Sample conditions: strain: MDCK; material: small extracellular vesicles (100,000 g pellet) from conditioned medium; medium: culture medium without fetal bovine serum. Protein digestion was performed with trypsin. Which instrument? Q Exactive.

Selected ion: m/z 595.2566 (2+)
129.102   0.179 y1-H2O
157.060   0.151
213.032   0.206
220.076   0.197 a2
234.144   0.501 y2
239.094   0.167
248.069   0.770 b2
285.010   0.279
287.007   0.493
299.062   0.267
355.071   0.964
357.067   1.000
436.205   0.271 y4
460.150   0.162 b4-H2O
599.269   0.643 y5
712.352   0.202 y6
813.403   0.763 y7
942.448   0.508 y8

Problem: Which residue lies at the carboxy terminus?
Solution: The residue is lysine (K).

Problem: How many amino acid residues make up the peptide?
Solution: It has 10 residues.

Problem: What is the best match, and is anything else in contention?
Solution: SC[+57.0215]ETIYSDSK, confident